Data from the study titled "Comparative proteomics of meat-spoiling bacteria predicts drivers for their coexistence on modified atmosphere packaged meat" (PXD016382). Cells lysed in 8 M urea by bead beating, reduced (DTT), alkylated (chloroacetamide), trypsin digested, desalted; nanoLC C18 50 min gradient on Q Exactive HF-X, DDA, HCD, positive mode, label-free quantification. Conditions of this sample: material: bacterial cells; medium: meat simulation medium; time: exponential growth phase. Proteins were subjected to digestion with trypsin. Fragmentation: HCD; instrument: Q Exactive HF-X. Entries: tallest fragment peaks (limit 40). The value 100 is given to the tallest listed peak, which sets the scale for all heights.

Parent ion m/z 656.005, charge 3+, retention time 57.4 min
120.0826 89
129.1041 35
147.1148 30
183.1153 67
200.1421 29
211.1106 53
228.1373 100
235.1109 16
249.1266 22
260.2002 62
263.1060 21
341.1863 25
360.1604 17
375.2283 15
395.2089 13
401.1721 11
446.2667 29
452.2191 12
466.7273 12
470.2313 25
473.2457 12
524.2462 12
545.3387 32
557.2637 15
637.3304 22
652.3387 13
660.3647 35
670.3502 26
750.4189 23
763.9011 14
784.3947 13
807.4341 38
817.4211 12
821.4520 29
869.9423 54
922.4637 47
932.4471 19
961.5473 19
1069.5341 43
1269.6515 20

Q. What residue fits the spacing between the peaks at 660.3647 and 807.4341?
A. For a gap of 147.0694, the match is phenylalanine (F), with residue mass 147.0684.

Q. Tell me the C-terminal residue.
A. Lysine, i.e. K.

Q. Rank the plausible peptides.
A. LNPDKESIFDFDVADIK
Estimated confidence: 99%

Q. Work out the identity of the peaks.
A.
147.1148: y1
260.2002: y2
375.2283: y3
446.2667: y4
545.3387: y5
660.3647: y6
807.4341: y7
922.4637: y8
1069.5341: y9
1269.6515: y11
763.9011: y13(2+)
869.9423: y15(2+)
228.1373: b2
784.3947: b7
129.1041: y1-H2O
211.1106: b2-NH3
200.1421: a2
235.1109: int FD-CO
263.1060: int FD
341.1863: int PDK
401.1721: int DVAD
470.2313: int PDKE
557.2637: int PDKES
670.3502: int PDKESI
120.0826: imm(F)

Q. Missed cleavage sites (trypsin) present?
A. Missed after K5; count 1.

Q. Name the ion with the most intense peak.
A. m/z 228.1373 is b2: the first 2 residues (LN), charge 1+.